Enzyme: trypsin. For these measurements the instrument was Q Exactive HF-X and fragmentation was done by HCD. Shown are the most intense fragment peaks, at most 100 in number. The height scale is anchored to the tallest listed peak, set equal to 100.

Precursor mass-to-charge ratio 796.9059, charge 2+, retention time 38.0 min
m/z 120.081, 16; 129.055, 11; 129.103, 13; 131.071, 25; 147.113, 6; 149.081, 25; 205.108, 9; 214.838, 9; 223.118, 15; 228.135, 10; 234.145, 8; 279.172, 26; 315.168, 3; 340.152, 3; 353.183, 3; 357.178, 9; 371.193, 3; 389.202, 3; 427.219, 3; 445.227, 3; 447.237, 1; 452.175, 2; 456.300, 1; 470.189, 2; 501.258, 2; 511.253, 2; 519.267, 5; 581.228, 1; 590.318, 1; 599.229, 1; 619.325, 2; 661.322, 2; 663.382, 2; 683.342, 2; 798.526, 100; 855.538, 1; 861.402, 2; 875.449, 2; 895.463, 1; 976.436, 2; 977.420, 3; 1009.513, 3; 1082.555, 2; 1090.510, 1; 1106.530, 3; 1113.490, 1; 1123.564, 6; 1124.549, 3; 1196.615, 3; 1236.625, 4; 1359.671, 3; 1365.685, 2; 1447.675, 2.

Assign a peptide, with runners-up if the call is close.
LNELNNLRDNYSK
Chance of being right: 0.99

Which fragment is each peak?
147.11 y1, 234.15 y2, 511.25 y4, 895.46 y7, 1009.51 y8, 1123.56 y9, 1236.63 y10, 1365.69 y11, 683.34 y11 2+, 228.14 b2, 357.18 b3, 1082.56 b9, 1196.62 b10, 1359.67 b11, 129.10 y1-H2O, 1106.53 y9-NH3, 340.15 b3-NH3